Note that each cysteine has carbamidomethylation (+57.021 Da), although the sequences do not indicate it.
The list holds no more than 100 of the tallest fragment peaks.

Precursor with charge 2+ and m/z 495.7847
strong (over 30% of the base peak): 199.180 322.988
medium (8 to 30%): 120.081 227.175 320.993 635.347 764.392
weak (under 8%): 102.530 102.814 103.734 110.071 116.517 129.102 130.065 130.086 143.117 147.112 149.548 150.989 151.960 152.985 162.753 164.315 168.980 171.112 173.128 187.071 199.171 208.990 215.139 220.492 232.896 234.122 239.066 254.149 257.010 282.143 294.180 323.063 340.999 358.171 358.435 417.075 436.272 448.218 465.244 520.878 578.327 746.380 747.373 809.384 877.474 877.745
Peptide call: IIEGLGNFK (confidence 0.99)
PTMs: none
Molecular formula: C46H75N11O13
Precursor error: +0.3 ppm
Share of listed intensity explained: 46%
Backbone bonds with an ion: 7 of 8
Protein match: PAZ domain containing protein (Bm4557, A0A7I4KHG5)
Species: Brugia malayi
Precursor neutral mass: 989.555 Da
Order not shown by the fragments: G6-N7
Annotated peaks: 147.11 y1 | 294.18 y2 | 465.24 y4 | 578.33 y5 | 635.35 y6 | 764.39 y7 | 877.47 y8 | 227.18 b2 | 129.10 y1-H2O | 130.09 y1-NH3 | 448.22 y4-NH3 | 746.38 y7-H2O | 199.18 a2 | 143.12 internal-GL-CO | 171.11 internal-GL | 187.07 internal-EG | 120.08 Imm-F

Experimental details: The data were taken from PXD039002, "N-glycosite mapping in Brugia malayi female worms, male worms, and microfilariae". The sample analysed here came from Brugia malayi. Conditions of this sample: material: whole worms; time: adult female; treatment: PNGase F deglycosylation in 18O water; extract: total tryptic peptides (no enrichment). Protease for the digest: trypsin. Instrument: Q Exactive; fragmentation: HCD.